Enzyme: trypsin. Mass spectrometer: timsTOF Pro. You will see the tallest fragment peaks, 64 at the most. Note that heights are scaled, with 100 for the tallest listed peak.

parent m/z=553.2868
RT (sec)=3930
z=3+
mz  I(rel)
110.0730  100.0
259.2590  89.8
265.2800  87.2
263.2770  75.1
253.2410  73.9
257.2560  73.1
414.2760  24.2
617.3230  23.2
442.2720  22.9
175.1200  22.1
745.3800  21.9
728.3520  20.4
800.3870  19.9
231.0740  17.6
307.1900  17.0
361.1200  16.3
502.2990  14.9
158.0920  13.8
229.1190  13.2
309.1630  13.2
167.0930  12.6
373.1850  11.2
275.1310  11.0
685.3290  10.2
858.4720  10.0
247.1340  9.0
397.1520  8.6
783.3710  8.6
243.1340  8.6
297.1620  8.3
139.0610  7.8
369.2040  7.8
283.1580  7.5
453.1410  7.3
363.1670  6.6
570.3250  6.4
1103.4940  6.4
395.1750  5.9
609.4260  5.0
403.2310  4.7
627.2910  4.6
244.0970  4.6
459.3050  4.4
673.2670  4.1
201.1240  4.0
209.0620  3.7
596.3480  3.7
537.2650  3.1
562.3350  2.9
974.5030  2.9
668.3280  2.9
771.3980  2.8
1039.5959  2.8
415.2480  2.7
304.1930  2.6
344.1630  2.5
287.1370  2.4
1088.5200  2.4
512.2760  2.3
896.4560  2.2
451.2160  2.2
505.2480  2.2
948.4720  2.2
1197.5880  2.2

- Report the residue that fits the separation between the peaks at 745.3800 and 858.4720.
  The spacing of 113.0920 matches leucine or isoleucine (L/I), whose residue mass is 113.0841.

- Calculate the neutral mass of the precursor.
  That works out to 1656.839 Da: (m/z − 1.00728) × 3.

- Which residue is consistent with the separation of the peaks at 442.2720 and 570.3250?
  The match is glutamine (Q): gap 128.0530, residue mass 128.0586.

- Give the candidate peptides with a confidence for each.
  - (tmtpro)-HQDDLQDVVER (0.99)

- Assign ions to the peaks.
  110.07 = immonium H | 158.09 = y1-17 | 175.12 = y1 | 287.14 = y2-17 | 309.16 = y5^2 | 403.23 = y3 | 414.28 = a1 | 442.27 = b1 | 502.30 = y4 | 570.33 = b2 | 617.32 = y5 | 668.33 = b3-17 | 728.35 = y6-17 | 745.38 = y6 | 783.37 = b4-17 | 800.39 = b4 | 858.47 = y7 | 896.46 = b5-17 | 1088.52 = y9

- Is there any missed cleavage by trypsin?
  No, none.

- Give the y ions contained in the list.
  y1, y3, y4, y5, y6, y7 and y9.